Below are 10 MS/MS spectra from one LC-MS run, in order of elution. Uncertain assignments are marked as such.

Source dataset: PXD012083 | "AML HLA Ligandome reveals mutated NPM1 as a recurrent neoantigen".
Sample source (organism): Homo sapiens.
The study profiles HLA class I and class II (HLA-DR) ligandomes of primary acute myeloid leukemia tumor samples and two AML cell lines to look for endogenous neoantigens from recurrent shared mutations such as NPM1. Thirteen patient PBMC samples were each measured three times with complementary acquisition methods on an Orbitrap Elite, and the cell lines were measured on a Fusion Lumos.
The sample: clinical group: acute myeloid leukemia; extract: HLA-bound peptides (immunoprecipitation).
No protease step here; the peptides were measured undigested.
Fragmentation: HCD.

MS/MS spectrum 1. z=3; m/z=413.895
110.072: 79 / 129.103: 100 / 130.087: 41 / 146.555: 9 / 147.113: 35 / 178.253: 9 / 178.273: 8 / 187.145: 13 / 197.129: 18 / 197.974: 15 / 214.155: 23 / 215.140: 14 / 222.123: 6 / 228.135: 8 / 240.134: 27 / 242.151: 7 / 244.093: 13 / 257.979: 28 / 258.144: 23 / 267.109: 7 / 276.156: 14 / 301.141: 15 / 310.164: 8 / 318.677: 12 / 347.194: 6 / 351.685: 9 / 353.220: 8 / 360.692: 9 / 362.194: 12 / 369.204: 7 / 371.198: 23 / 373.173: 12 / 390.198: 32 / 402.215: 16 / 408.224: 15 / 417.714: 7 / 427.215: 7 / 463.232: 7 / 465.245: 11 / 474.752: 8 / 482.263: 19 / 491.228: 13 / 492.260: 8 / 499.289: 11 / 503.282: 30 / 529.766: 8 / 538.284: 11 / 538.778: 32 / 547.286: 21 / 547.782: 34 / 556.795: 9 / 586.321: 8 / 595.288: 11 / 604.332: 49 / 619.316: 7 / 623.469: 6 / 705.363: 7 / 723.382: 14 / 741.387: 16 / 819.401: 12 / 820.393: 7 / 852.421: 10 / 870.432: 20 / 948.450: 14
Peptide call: KQIEHTLNEK, 0.99
Explained intensity: 77%
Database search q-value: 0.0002
Annotated peaks:
  110.072 imm(H)
  129.103 y1-18
  130.087 y1-17
  147.113 y1
  187.145 internal TL-28
  197.129 internal TL-18
  214.155 internal QI-28
  215.140 internal TL
  228.135 internal LN
  240.134 b2-17
  242.151 internal QI
  244.093 internal NE
  258.144 y2-18
  267.109 internal EH
  276.156 y2
  310.164 b5-17^2
  318.677 b5^2
  353.220 b3-17
  360.692 b6-17^2
  362.194 y6-18^2
  369.204 b6^2
  371.198 y6^2
  373.173 y3-17
  390.198 y3
  408.224 prec-17^3
  482.263 b4-17
  492.260 y8^2
  499.289 b4
  503.282 y4
  538.284 b9-18^2
  538.778 b9-17^2
  547.286 b9^2
  547.782 y9-17^2
  586.321 y5-18
  604.332 y5
  619.316 b5-17
  723.382 y6-18
  741.387 y6
  852.421 y7-18
  870.432 y7

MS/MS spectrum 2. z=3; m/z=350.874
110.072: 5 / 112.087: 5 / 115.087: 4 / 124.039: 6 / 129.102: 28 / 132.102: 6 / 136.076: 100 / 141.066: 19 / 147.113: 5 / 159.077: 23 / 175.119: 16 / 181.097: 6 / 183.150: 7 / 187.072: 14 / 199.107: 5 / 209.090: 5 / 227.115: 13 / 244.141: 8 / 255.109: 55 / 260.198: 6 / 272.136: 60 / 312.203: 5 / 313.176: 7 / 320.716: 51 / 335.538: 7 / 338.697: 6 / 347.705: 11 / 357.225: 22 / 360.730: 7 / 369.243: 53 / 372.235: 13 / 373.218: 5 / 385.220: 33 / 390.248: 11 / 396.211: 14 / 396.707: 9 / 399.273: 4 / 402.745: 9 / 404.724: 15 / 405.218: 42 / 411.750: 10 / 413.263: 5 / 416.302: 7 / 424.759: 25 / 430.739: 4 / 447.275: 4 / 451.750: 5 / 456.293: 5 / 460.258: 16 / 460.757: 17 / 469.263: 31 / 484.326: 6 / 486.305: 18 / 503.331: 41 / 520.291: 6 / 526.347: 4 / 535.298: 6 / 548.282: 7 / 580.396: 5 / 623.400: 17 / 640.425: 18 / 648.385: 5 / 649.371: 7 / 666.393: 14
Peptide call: DRLYSRKI, 0.99
Explained intensity: 48%
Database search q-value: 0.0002
Annotated peaks:
  112.087 imm(R-17)
  132.102 y1
  136.076 imm(Y)
  244.141 a2
  255.109 b2-17
  260.198 y2
  272.136 b2
  357.225 a3
  372.235 internal SRK
  385.220 b3
  390.248 y6^2
  396.211 b6^2
  399.273 y3-17
  416.302 y3
  451.750 b7-17^2
  460.258 b7^2
  460.757 b7^2 isotope
  486.305 y4-17
  503.331 y4
  520.291 a4
  535.298 internal YSRK
  548.282 b4
  648.385 y5-18
  649.371 y5-17
  666.393 y5

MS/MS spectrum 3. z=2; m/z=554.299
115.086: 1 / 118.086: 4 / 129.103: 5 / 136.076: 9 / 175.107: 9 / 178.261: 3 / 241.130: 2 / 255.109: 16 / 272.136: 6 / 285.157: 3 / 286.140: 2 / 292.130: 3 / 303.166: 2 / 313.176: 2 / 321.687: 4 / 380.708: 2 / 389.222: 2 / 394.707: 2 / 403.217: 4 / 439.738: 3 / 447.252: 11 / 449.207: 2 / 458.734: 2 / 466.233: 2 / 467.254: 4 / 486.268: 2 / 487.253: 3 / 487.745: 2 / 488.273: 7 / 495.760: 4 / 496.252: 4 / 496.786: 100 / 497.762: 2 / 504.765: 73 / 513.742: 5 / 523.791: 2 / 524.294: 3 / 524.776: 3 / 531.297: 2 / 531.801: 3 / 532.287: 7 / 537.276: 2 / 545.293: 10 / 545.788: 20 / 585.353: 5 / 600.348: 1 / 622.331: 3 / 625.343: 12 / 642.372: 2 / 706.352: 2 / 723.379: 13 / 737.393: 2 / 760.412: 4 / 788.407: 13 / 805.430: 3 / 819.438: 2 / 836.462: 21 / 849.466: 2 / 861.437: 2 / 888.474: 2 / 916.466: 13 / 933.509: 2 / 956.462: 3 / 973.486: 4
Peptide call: DRITRYQGV, 0.99
Explained intensity: 66%
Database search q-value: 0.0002
Annotated peaks:
  118.086 y1
  136.076 imm(Y)
  175.107 y2
  255.109 b2-17
  272.136 b2
  285.157 y3-18
  286.140 y3-17
  292.130 internal YQ
  303.166 y3
  313.176 b5-17^2
  321.687 b5^2
  394.707 b6-17^2
  403.217 b6^2
  449.207 y4-17
  458.734 b7-17^2
  466.233 y4
  467.254 b7^2
  486.268 b4
  487.253 b8-17^2
  488.273 y8-17^2
  495.760 b8^2
  496.786 y8^2
  545.293 prec-18^2
  545.788 prec-17^2
  622.331 y5
  625.343 b5-17
  642.372 b5
  706.352 y6-17
  723.379 y6
  788.407 b6-17
  805.430 b6
  819.438 y7-17
  836.462 y7
  916.466 b7-17
  973.486 b8-17

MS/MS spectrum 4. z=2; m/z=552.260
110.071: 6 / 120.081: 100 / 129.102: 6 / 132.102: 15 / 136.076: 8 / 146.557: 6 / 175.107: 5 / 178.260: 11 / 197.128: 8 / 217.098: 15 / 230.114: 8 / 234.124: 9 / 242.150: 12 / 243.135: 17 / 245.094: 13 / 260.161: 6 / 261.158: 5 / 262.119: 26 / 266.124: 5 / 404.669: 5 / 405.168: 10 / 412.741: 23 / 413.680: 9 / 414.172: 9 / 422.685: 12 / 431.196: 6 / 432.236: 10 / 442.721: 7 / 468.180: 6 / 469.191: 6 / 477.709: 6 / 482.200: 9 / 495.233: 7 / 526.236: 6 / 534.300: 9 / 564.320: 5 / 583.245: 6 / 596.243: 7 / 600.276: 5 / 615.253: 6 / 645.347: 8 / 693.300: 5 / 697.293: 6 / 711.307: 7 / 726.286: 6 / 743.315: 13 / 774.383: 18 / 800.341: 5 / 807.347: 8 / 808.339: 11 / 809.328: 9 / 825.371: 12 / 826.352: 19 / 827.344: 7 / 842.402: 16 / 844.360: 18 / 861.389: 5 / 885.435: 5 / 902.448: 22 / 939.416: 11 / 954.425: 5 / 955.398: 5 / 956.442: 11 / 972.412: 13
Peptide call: FNTDHQTQL, 0.99
Explained intensity: 57%
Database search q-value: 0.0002
Annotated peaks:
  110.071 imm(H)
  120.081 imm(F)
  132.102 y1
  230.114 internal QT
  234.124 a2
  242.150 y2-18
  243.135 y2-17
  245.094 b2-17
  260.161 y2
  262.119 b2
  266.124 internal HQ
  413.680 b7-18^2
  414.172 b7-17^2
  422.685 b7^2
  477.709 b8-18^2
  482.200 internal TDHQ
  495.233 internal HQTQ
  615.253 b5
  726.286 b6-17
  743.315 b6
  825.371 y7-17
  826.352 b7-18
  842.402 y7
  844.360 b7
  939.416 y8-17
  955.398 b8-17
  956.442 y8
  972.412 b8

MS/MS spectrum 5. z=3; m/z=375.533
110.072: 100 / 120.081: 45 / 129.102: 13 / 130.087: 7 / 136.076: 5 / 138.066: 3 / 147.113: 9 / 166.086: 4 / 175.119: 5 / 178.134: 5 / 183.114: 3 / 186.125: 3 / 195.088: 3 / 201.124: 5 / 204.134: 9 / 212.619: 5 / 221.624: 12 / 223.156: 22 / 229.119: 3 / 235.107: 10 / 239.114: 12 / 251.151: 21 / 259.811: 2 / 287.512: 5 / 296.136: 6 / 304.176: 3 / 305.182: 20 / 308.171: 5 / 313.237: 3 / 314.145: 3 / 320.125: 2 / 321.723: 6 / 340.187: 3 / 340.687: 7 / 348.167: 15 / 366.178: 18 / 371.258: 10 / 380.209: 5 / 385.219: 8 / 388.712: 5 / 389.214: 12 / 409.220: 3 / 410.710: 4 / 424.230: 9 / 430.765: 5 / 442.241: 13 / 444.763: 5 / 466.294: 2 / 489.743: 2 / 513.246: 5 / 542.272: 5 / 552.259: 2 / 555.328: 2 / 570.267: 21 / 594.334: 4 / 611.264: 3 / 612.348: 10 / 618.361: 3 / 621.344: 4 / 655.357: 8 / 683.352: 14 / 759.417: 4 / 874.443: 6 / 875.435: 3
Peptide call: GEVRIWDLH, 0.75
Annotated peaks:
  110.072 imm(H)
  138.066 y1-18
  212.619 b4-18^2
  221.624 b4^2
  251.151 y2-18
  366.178 y3-18
  385.219 internal EVR
  424.230 b4-18
  442.241 b4
  552.259 y4-18
  555.328 b5
  570.267 y4
  683.352 y5

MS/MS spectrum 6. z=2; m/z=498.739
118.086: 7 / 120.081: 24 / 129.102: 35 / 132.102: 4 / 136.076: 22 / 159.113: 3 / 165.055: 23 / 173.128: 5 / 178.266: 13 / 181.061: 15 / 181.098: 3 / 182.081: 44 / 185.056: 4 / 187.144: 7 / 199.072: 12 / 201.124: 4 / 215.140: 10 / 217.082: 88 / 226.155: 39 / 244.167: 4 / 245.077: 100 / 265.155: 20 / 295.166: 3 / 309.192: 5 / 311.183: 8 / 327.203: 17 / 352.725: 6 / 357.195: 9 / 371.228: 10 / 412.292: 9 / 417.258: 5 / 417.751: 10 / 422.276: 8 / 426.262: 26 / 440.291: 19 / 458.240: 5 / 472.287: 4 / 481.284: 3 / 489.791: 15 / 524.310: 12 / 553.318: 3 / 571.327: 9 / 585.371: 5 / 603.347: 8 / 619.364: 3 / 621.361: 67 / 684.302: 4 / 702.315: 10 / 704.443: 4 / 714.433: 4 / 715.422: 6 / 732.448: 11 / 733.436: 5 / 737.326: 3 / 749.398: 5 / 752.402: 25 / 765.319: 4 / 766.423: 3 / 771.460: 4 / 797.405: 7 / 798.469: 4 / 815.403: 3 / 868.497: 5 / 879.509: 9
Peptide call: DEMPKTLY, 0.99
Explained intensity: 56%
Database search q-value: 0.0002
Annotated peaks:
  136.076 imm(Y)
  182.081 y1
  187.144 internal TL-28
  215.140 internal TL
  217.082 a2
  226.155 internal PK
  245.077 b2
  295.166 y2
  309.192 internal PKT-18
  311.183 y5^2
  327.203 internal PKT
  357.195 internal MPK
  458.240 internal MPKT
  524.310 y4
  603.347 y5-18
  621.361 y5
  684.302 b6-18
  702.315 b6
  752.402 y6
  815.403 b7

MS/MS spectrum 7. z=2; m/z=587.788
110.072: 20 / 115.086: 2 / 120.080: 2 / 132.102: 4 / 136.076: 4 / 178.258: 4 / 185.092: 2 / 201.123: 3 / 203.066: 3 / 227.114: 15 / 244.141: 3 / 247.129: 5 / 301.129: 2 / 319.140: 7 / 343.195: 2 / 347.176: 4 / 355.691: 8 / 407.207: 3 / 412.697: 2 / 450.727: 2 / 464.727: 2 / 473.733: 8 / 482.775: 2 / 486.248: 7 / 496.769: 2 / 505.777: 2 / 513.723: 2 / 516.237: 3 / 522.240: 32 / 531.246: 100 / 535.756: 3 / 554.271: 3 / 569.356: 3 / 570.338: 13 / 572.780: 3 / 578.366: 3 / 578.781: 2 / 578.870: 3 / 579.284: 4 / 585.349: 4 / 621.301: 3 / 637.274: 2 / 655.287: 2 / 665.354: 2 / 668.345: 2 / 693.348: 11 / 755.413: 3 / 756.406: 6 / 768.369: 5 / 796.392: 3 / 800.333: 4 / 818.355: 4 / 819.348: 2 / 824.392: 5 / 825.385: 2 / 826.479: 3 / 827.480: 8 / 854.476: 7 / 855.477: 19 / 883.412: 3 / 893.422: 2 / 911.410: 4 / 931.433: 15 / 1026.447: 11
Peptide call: SRYFRMSDI, 0.99
Explained intensity: 34%
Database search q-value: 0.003
Annotated peaks:
  120.080 imm(F)
  132.102 y1
  136.076 imm(Y)
  227.114 b2-17
  244.141 b2
  247.129 y2
  347.176 b5-17^2
  355.691 b5^2
  407.207 b3
  412.697 b6-17^2
  464.727 b7^2
  513.723 b8-17^2
  522.240 b8^2
  535.756 y8-17^2
  554.271 b4
  578.781 prec-18^2
  621.301 y5
  693.348 b5-17
  768.369 y6
  824.392 b6-17
  931.433 y7
  1026.447 b8-17

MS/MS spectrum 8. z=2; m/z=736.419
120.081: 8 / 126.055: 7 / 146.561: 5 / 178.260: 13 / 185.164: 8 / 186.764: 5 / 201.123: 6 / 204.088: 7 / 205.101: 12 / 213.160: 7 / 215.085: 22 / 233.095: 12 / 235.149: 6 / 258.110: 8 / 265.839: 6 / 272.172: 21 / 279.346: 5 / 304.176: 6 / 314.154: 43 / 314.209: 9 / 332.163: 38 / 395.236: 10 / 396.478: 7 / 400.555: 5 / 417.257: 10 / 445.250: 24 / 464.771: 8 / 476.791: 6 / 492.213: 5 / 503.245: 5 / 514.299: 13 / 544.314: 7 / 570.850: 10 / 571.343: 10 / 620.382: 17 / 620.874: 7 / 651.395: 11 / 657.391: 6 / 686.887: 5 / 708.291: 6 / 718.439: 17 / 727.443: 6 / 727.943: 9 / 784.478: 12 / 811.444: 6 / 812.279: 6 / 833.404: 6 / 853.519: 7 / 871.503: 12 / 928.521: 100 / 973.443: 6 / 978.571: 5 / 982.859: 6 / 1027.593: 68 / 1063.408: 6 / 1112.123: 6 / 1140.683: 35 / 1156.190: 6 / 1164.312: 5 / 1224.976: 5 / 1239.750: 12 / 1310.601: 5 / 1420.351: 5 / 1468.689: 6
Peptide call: MTVLVGSPRKDGLV, 0.90
Explained intensity: 61%
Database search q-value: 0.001
Annotated peaks:
  201.123 internal TV
  205.101 a2
  213.160 y2-18
  215.085 b2-18
  233.095 b2
  314.154 b3-18
  314.209 internal TVL
  332.163 b3
  417.257 a4
  445.250 b4
  464.771 y9^2
  514.299 y10^2
  544.314 b5
  570.850 y11^2
  620.382 y12^2
  784.478 y7
  871.503 y8
  928.521 y9
  1027.593 y10
  1140.683 y11
  1239.750 y12

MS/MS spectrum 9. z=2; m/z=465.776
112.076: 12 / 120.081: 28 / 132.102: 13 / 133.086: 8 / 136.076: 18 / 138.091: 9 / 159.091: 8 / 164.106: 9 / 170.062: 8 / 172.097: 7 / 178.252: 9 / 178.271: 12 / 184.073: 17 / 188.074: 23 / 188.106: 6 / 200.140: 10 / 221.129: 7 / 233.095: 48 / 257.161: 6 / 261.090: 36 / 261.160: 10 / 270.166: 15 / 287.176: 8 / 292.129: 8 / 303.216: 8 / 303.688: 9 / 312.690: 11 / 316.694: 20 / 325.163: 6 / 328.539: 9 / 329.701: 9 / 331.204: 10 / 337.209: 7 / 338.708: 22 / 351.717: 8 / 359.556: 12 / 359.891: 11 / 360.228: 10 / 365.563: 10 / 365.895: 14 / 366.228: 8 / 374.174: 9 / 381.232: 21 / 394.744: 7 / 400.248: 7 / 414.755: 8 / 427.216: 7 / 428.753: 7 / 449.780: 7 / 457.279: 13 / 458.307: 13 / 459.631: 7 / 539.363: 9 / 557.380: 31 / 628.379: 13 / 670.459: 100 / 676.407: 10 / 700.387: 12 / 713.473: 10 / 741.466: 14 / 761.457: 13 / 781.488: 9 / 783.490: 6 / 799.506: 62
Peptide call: MELVRAVL, 0.99
Explained intensity: 36%
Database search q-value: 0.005
Annotated peaks:
  132.102 y1
  233.095 a2
  261.090 b2
  374.174 b3
  458.307 y4
  557.380 y5
  670.459 y6
  700.387 b6
  781.488 y7-18
  799.506 y7

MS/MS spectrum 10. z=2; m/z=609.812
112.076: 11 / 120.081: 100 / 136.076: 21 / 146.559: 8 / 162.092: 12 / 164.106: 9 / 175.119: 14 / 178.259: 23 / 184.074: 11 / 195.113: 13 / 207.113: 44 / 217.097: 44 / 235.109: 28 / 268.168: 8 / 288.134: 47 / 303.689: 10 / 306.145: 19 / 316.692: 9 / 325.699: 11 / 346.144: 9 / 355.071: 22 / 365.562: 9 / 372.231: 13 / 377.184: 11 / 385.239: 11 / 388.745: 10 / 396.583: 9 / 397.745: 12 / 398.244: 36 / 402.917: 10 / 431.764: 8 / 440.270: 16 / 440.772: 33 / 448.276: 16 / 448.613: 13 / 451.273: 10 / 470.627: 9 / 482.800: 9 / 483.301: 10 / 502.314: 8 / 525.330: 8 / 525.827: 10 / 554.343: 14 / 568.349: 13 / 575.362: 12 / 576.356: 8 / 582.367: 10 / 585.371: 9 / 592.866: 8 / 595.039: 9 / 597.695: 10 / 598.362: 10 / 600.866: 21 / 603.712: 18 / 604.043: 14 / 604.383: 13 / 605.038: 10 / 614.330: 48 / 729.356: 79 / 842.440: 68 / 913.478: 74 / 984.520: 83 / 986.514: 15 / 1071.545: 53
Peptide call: FSAAIDYYLR, 0.99
Explained intensity: 55%
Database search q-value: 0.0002
Annotated peaks:
  120.081 imm(F)
  136.076 imm(Y)
  175.119 y1
  207.113 a2
  217.097 b2-18
  235.109 b2
  288.134 b3-18
  306.145 b3
  377.184 b4
  614.330 y4
  729.356 y5
  842.440 y6
  913.478 y7
  984.520 y8
  1071.545 y9